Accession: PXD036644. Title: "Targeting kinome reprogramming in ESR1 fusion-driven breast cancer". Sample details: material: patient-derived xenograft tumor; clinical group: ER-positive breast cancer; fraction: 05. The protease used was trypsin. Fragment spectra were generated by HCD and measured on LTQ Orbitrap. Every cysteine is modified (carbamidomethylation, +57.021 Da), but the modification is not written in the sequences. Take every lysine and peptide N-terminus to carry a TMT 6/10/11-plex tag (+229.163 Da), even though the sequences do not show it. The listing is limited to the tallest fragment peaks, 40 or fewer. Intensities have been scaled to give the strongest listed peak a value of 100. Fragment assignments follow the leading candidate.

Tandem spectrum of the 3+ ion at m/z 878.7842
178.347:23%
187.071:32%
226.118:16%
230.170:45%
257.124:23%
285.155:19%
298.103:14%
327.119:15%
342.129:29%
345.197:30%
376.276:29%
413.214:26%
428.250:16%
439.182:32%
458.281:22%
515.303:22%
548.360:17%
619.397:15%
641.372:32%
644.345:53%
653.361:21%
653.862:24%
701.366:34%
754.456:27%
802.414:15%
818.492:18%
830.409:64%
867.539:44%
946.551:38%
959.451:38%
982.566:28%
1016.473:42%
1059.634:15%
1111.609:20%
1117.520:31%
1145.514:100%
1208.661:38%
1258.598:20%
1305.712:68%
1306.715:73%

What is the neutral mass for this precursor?
The m/z less the proton mass (1.00728), all multiplied by 3, is 2633.331 Da.

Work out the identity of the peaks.
428.250 [y4]; 641.372 [y6]; 754.456 [y7]; 867.539 [y8]; 982.566 [y9]; 1111.609 [y10]; 1208.661 [y11]; 1305.712 [y12]; 653.361 [y12^2]; 345.197 [b1]; 458.281 [b2]; 515.303 [b3]; 644.345 [b4]; 701.366 [b5]; 830.409 [b6]; 959.451 [b7]; 1016.473 [b8]; 1145.514 [b9]; 1258.598 [b10]; 802.414 [a6]; 1117.520 [a9]; 187.071 [internal GE]; 226.118 [internal PQ]; 342.129 [internal PED]; 439.182 [internal PPED]; 230.170 [tag ion]; 653.862 [y12^2 isotope]; 1306.715 [y12 isotope]

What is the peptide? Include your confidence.
DLGEGEEGELAPPEDLLGRPQAL (0.99)

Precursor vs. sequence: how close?
The calculated m/z equals 878.7869; accordingly, the error equals -3.0 ppm.

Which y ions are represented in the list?
y4, y6, y7, y8, y9, y10, y11 and y12.

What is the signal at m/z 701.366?
m/z 701.366 is b5: the first 5 residues (DLGEG), charge 1+.

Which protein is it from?
Reticulophagy regulator 2 (RETREG2, Q8NC44, Homo sapiens), residues 356 to 378.